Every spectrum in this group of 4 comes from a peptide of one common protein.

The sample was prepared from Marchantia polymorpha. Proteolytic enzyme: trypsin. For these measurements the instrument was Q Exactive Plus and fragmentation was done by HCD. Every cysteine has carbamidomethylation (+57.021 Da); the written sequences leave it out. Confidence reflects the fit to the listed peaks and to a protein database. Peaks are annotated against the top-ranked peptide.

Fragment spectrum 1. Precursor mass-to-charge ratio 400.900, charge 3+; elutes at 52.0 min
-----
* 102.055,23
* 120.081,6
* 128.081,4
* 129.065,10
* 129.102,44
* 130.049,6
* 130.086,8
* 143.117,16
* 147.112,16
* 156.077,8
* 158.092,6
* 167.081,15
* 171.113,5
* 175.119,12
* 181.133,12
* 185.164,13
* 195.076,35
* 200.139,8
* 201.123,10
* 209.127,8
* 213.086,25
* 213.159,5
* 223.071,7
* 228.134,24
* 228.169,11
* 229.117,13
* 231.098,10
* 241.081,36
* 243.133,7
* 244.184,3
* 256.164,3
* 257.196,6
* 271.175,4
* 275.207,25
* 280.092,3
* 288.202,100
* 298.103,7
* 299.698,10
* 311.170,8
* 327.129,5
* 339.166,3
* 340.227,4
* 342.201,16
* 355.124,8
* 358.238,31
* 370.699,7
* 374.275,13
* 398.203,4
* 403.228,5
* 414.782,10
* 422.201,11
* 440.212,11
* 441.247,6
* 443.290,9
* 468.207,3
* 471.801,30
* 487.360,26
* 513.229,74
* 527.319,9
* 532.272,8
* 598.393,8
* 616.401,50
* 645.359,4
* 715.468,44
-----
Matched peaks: y1 at 147.112 | y2 at 275.207 | y3 at 374.275 | y4 at 487.360 | y4^2+ at 244.184 | y5 at 616.401 | y6 at 715.468 | y6^2+ at 358.238 | y7^2+ at 414.782 | y8^2+ at 443.290 | y9^2+ at 471.801 | y1-H2O at 129.102 | y1-NH3 at 130.086 | y2-H2O at 257.196 | y5-H2O at 598.393 | y5-H2O^2+ at 299.698 | y10-H2O^2+ at 527.319 | b2-H2O at 241.081 | b3-H2O at 298.103 | b4-H2O at 355.124 | b5-H2O at 468.207 | a1 at 102.055 | a2 at 231.098 | int(GGI) at 228.134 | int(IVE) at 342.201
Top candidate: EEGGIVELVKK
Confidence: near certain, 99%
Alternatives: -

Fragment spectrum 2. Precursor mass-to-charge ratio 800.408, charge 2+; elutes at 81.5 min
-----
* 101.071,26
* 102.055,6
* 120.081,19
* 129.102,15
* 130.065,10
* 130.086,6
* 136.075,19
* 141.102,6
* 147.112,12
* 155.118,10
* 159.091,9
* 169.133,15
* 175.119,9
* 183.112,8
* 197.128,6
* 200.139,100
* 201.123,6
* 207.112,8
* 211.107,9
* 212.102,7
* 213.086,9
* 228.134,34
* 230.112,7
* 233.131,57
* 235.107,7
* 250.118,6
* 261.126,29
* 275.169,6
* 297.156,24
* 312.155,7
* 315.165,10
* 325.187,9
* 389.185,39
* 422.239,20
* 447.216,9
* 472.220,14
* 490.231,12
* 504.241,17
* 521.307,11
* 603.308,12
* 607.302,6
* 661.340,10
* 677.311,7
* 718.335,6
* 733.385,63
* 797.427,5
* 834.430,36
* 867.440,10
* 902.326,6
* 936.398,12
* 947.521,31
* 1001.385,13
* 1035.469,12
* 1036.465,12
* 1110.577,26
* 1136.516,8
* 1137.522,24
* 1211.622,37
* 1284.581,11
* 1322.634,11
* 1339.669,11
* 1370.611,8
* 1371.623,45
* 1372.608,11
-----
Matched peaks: y1 at 147.112 | y2 at 275.169 | y3 at 422.239 | y4 at 521.307 | y6 at 733.385 | y7 at 834.430 | y8 at 947.521 | y9 at 1110.577 | y10 at 1211.622 | y11 at 1339.669 | b2 at 261.126 | b3 at 389.185 | b4 at 490.231 | y1-H2O at 129.102 | y1-NH3 at 130.086 | y11-H2O^2+ at 661.340 | b2-CH4SO at 197.128 | b3-CH4SO at 325.187 | b4-H2O at 472.220 | a2 at 233.131 | int(QT-H2O) at 212.102 | int(PD) at 213.086 | int(QT) at 230.112 | int(PDV) at 312.155 | Q immonium at 101.071 | F immonium at 120.081 | Y immonium at 136.075
Top candidate: M(ox)LQTYLTPDVFQK
Confidence: near certain, 99%
Alternatives: -

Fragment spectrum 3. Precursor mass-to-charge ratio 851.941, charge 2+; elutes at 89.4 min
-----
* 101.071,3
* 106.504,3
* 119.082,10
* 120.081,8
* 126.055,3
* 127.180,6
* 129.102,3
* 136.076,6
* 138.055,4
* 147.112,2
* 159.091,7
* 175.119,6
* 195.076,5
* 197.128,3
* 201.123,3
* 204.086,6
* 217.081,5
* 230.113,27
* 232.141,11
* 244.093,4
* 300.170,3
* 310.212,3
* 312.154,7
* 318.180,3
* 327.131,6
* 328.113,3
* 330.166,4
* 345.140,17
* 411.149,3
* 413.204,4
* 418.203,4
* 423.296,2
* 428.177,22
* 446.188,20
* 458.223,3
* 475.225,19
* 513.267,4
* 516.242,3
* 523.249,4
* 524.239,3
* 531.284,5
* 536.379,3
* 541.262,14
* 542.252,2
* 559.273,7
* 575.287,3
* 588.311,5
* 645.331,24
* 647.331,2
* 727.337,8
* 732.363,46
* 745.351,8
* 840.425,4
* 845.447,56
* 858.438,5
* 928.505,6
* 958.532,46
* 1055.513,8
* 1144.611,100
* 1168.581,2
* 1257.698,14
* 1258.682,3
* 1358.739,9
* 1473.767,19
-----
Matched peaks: y1 at 175.119 | y2 at 232.141 | y4 at 418.203 | y5 at 475.225 | y6 at 588.311 | y7 at 645.331 | y8 at 732.363 | y9 at 845.447 | y10 at 958.532 | y11 at 1144.611 | y12 at 1257.698 | y13 at 1358.739 | y14 at 1473.767 | b2 at 230.113 | b3 at 345.140 | b4 at 446.188 | b5 at 559.273 | b6 at 745.351 | b7 at 858.438 | b3-H2O at 327.131 | b3-NH3 at 328.113 | b4-H2O at 428.177 | b5-H2O at 541.262 | b6-H2O at 727.337 | b7-H2O at 840.425 | int(LS) at 201.123 | int(DT) at 217.081 | int(QD) at 244.093 | int(IW) at 300.170 | int(DTI-H2O) at 312.154 | int(DTI) at 330.166 | int(QDTI) at 458.223 | int(DTIW) at 516.242 | Q immonium at 101.071 | W immonium at 159.091
Top candidate: TQDTIWILSGIGGEGR
Confidence: near certain, 99%
Alternatives: -

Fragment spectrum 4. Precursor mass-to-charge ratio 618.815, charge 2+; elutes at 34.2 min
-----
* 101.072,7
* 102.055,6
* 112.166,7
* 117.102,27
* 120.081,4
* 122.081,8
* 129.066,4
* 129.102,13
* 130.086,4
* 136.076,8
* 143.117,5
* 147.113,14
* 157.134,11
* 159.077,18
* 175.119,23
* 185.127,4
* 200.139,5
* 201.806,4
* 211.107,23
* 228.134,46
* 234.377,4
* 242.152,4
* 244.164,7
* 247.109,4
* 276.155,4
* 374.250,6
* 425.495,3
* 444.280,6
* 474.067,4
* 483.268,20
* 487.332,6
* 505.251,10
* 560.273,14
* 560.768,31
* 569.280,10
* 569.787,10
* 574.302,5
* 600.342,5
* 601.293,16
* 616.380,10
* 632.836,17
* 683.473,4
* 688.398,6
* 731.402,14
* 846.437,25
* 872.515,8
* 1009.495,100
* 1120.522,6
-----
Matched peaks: y1 at 175.119 | y3 at 374.250 | y4 at 487.332 | y5 at 616.380 | y6 at 731.402 | y7 at 846.437 | y8 at 1009.495 | y8^2+ at 505.251 | y9^2+ at 569.280 | b2 at 228.134 | y9-NH3 at 1120.522 | y9-H2O^2+ at 560.273 | y9-NH3^2+ at 560.768 | b2-NH3 at 211.107 | a2 at 200.139 | int(LA-CO) at 157.134 | int(LA) at 185.127 | Q immonium at 101.072 | E immonium at 102.055 | Y immonium at 136.076 | y9^2+ M+1 at 569.787
Top candidate: VQYDDELAKR
Confidence: near certain, 99%
Alternatives: -

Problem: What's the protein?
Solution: Aminopeptidase (AXG93_1193s1200, A0A176WNE6).

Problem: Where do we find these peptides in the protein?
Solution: MLQTYLTPDVFQK (445-457), VQYDDELAKR (597-606), TQDTIWILSGIGGEGR (819-834), EEGGIVELVKK (887-897).

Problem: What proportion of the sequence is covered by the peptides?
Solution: The peptides include 50 of the 903 residues of the protein (6%).